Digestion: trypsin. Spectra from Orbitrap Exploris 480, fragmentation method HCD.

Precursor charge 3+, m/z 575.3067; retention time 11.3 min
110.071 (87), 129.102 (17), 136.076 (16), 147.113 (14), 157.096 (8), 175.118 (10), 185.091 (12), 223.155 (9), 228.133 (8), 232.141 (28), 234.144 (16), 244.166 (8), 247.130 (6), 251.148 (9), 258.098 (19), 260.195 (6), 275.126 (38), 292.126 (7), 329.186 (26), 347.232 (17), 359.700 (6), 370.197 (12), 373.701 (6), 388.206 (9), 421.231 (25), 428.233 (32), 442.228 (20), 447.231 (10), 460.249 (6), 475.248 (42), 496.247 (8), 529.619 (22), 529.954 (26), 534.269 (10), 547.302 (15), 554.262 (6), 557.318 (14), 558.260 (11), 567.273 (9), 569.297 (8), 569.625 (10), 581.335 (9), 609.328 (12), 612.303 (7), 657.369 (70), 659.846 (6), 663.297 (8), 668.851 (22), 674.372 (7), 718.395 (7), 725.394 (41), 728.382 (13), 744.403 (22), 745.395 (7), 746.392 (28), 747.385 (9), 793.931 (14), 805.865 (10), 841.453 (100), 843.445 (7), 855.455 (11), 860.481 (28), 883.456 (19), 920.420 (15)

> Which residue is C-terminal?
R = arginine.

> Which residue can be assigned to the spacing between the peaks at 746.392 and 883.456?
The distance between the peaks is 137.064, which fits the residue mass of histidine (H), 137.059.

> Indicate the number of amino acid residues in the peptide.
Its length is 16 residues.

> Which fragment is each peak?
175.118 (y1), 447.231 (y4), 657.369 (y6), 329.186 (y6++), 744.403 (y7), 841.453 (y8), 421.231 (y8++), 612.303 (y12++), 668.851 (y13++), 725.394 (y14++), 793.931 (y15++), 529.619 (y15+++), 275.126 (b2), 388.206 (b3), 251.148 (b4++), 746.392 (b7), 373.701 (b7++), 883.456 (b8), 442.228 (b8++), 534.269 (b10++), 659.846 (y13-H2O++), 370.197 (b3-H2O), 728.382 (b7-H2O), 247.130 (a2), 718.395 (a7), 855.455 (a8), 569.297 (precursor-H2O+++), 569.625 (precursor-NH3+++), 157.096 (int PS-CO), 185.091 (int PS), 110.071 (immonium H), 529.954 (y15+++ 13C)

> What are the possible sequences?
HHILTSGHPSPLSANR, confident, 99%